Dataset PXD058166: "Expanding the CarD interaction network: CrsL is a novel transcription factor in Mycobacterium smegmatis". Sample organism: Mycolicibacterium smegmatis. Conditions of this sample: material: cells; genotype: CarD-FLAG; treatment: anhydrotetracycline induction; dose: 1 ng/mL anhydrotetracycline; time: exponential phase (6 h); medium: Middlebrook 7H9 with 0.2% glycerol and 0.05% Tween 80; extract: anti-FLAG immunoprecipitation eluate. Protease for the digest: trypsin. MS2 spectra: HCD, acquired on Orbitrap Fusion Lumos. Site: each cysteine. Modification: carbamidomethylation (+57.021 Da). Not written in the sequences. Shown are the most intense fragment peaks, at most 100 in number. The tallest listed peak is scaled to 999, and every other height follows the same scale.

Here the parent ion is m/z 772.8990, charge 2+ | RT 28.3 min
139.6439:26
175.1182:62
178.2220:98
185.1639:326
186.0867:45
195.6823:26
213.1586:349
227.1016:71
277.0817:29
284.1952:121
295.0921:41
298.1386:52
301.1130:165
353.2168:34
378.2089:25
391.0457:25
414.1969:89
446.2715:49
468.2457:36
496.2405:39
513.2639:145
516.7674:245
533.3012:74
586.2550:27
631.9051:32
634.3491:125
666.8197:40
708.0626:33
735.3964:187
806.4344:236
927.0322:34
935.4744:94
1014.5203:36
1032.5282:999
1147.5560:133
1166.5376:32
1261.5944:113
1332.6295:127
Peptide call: VLANDPEATTSSALR
Assignment confidence: 0.99
Modified residues: none
Mass error: -0.5 ppm
Intensity explained: 90%
Bond coverage: 11 of 14
Source protein: Holliday junction branch migration complex subunit RuvA (ruvA, A0QWH5)
Residues: 172-186
Organism: Mycolicibacterium smegmatis
Neutral mass: 1543.783 Da
Residues whose order the peaks leave open: V1-L2, S12-L14
Peak assignments: {"y1": 175.1182, "a2": 185.1639, "int. AN": 186.0867, "b2": 213.1586, "int. PE": 227.1016, "b3": 284.1952, "int. PEA": 298.1386, "int. AND": 301.1130, "int. LAND": 414.1969, "y4": 446.2715, "y9^2": 468.2457, "b5-NH3": 496.2405, "b5": 513.2639, "y10^2": 516.7674, "y5": 533.3012, "y6": 634.3491, "y13^2": 666.8197, "y7": 735.3964, "y8": 806.4344, "y9": 935.4744, "y10-H2O": 1014.5203, "y10": 1032.5282, "y11": 1147.5560, "y12": 1261.5944, "y13": 1332.6295}